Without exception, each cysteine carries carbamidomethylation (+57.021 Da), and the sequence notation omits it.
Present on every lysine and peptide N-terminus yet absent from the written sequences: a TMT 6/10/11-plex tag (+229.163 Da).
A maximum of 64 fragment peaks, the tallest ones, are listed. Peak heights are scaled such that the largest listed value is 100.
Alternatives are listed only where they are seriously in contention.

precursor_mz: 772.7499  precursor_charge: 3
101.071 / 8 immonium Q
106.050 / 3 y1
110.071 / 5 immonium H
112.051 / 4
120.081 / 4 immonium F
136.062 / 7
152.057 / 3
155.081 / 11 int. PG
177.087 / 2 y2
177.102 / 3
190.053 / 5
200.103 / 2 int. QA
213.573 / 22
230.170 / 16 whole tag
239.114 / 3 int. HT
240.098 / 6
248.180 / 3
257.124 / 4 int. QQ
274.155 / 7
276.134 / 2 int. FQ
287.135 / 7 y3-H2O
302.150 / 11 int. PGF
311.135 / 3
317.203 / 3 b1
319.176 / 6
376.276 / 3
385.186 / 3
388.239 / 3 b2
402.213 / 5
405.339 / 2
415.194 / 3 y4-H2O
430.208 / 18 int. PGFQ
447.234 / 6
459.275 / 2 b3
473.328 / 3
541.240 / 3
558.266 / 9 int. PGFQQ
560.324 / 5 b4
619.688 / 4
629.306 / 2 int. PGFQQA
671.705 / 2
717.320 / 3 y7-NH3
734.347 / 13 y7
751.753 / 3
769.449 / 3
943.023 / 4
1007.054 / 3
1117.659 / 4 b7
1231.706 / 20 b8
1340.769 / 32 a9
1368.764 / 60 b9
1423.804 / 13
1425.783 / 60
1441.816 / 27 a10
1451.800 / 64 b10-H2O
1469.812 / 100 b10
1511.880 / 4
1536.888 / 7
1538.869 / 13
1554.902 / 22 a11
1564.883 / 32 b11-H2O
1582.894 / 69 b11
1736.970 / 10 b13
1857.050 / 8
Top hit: SAATAEKNHTIPGFQQAS
P(correct): 0.99
PTMs: only the fixed ones
Chemical formula: C95[13C]8H164N26[15N]2O32
Theoretical neutral mass: 2315.2276 Da
Cleavages seen: 12 of 17
Protein match: Steroid receptor RNA activator 1 (SRA1, Q9HD15)
Residues: 207-224
Organism: Homo sapiens
Neutral mass: 2315.228 Da

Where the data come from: This one is from Homo sapiens. The sample: material: esophageal biopsy; multiplexed: Barrett's esophagus, paired adjacent normal and non-Barrett's control biopsies. Digestion was done with trypsin. Acquisition was done on Q Exactive HF-X. These are deconvoluted peaks, so an ion of higher charge, the precursor included, can appear at its 1+ m/z.